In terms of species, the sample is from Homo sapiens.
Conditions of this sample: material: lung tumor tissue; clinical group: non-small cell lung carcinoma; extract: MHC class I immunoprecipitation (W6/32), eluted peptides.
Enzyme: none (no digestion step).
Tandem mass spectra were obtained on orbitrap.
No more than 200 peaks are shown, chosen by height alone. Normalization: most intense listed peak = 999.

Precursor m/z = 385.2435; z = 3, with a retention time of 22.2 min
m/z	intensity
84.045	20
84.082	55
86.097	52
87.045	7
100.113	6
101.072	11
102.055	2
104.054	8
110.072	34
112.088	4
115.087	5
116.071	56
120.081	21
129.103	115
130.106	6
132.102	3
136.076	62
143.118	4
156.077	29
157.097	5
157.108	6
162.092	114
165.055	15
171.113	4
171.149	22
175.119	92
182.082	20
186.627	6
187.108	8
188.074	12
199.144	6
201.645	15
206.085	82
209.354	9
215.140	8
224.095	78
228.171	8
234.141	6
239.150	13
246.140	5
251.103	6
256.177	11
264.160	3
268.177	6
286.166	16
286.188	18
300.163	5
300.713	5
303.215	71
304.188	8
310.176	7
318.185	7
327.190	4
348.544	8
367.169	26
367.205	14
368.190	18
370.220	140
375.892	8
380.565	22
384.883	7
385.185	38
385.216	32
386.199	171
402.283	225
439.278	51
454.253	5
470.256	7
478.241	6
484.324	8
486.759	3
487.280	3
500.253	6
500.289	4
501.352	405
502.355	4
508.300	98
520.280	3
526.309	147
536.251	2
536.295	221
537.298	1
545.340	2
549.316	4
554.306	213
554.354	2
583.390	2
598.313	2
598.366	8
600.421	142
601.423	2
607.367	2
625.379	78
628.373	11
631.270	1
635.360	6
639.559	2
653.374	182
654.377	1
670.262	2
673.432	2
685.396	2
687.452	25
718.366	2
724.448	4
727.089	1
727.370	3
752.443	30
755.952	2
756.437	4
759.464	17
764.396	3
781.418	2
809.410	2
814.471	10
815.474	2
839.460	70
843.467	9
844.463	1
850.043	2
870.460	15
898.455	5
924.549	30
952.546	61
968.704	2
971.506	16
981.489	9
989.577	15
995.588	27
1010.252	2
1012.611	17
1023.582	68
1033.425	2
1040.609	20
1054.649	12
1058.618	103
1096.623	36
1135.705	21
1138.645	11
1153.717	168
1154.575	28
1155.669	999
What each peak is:
* 84.082 = immonium K-NH3
* 112.088 = immonium R-NH3
* 120.081 = b2-NH3++
* 157.108 = y1-H2O+
* 175.119 = y1+
* 201.645 = y3++
* 234.141 = b4++
* 239.150 = b2-NH3+
* 256.177 = b2+
* 286.188 = y2-NH3+
* 300.713 = y5++
* 303.215 = y2+
* 318.185 = b6-H2O++
* 327.190 = b6++
* 370.220 = b3+
* 402.283 = y3+
* 484.324 = y4-NH3+
* 501.352 = y4+
* 502.355 = y4+ M+1
* 526.309 = a5+
* 536.295 = b5-H2O+
* 537.298 = b5-H2O+ M+1
* 554.306 = b5+
* 583.390 = y5-NH3+
* 600.421 = y5+
* 601.423 = y5+ M+1
* 625.379 = a6+
* 635.360 = b6-H2O+
* 653.374 = b6+
* 654.377 = b6+ M+1
* 687.452 = y6+
* 724.448 = a7+
* 752.443 = b7+
* 1054.649 = y9+
* 1153.717 = prec+
Possible peptides: {"VRNPSVVVKR": "99%"}
Chemical formula: C50H92N18O13
Calculated monoisotopic mass: 1152.7091 Da
Mass error: -0.4 ppm
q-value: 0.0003
Protein match: Collagen alpha-3(VI) chain (COL6A3, P12111)
Taxon: Homo sapiens
Observed mass: 1152.709 Da
Stretches of unproven order: none